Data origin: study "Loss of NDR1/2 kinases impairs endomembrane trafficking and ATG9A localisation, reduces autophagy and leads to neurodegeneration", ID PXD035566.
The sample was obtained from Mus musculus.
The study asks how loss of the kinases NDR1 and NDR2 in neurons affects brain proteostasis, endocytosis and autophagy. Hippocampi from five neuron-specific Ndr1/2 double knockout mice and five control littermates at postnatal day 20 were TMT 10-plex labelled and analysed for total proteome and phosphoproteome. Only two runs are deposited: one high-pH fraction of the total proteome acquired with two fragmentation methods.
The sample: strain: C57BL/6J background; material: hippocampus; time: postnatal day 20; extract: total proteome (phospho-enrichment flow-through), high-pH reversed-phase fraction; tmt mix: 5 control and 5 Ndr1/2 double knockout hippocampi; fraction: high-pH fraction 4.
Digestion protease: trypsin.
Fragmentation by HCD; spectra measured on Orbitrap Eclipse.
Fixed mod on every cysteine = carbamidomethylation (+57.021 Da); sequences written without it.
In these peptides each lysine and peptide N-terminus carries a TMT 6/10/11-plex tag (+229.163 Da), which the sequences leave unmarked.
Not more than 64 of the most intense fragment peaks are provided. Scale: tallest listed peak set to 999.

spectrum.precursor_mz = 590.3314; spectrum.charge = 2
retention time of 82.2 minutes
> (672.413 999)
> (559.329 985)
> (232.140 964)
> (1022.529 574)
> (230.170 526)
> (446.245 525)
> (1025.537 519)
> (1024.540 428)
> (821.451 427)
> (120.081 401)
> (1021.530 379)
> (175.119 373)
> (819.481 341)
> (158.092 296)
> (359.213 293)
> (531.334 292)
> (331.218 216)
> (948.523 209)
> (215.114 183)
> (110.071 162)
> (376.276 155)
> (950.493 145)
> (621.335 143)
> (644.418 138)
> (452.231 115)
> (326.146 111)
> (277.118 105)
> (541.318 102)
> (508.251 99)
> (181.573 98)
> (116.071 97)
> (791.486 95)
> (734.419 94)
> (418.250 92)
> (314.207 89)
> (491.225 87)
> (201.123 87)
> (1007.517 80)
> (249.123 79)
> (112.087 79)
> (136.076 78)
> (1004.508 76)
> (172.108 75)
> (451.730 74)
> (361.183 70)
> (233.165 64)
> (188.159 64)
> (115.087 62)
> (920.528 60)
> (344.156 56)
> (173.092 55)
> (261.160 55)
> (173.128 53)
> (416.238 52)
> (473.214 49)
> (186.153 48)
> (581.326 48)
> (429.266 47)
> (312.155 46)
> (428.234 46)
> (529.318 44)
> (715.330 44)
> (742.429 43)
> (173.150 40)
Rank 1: ESLLFEGR
Reliability: confident, 99%
Competing matches: none in contention
Calculated monoisotopic mass: 1178.6498 Da
Precursor error: -1.3 ppm
Share of listed intensity explained: 70%
Order taken from the database: none
Peak assignments:
- Imm-R-NH3, 112.087
- Imm-F, 120.081
- y1-NH3, 158.092
- internal SL-CO, 173.128
- y1, 175.119
- internal SL, 201.123
- y2-NH3, 215.114
- cleaved tag, 230.170
- y2, 232.140
- internal LF-CO, 233.165
- internal FE-CO, 249.123
- internal LF, 261.160
- internal FE, 277.118
- internal SLL, 314.207
- a1, 331.218
- y3-NH3, 344.156
- b1, 359.213
- y3, 361.183
- a2, 418.250
- b2-H2O, 428.234
- b2, 446.245
- y4-NH3, 491.225
- y4, 508.251
- a3, 531.334
- b3-H2O, 541.318
- b3, 559.329
- precursor-H2O^2+, 581.326
- y5, 621.335
- a4, 644.418
- b4, 672.413
- y6, 734.419
- a5, 791.486
- b5, 819.481
- y7, 821.451
- a6, 920.528
- b6, 948.523